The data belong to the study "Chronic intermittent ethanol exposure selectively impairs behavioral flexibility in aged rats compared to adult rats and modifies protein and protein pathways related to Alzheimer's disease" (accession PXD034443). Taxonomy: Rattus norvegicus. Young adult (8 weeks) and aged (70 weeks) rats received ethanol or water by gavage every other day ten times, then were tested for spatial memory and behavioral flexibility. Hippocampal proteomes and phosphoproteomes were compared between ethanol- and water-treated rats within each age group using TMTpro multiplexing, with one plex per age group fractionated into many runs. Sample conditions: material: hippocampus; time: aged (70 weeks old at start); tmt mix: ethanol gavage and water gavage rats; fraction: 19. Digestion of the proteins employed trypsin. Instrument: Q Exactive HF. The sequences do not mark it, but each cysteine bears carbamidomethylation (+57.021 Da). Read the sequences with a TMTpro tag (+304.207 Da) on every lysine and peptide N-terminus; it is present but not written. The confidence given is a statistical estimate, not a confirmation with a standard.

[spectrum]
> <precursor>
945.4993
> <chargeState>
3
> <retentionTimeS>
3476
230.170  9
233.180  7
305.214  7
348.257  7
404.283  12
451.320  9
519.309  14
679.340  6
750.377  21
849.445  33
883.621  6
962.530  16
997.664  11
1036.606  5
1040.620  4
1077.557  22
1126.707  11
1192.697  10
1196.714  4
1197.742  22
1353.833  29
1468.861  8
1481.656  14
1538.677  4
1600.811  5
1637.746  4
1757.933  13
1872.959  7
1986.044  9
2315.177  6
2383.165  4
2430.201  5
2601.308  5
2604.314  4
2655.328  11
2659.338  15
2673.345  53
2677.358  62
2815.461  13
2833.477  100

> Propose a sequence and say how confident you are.
VDCAVLDCEDGVAENKK, secure, 99%

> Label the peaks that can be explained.
tag ion at 305.214, b(1) at 404.283, y(1) at 451.320, b(2) at 519.309, b(3) at 679.340, b(4) at 750.377, b(5) at 849.445, y(2) at 883.621, b(6) at 962.530, y(3) at 997.664, b(7) at 1077.557, y(4) at 1126.707, y(5) at 1197.742, y(7) at 1353.833, y(8) at 1468.861, b(10) at 1481.656, b(11) at 1538.677, b(12) at 1637.746, y(10) at 1757.933, y(11) at 1872.959, y(12) at 1986.044

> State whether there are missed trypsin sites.
Uncut after K16; total 1.

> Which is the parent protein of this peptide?
Citramalyl-CoA lyase, mitochondrial (Clybl, Q5I0K3), residues 65 to 81.

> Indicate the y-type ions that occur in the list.
y1, y2, y3, y4, y5, y7, y8, y10, y11 and y12.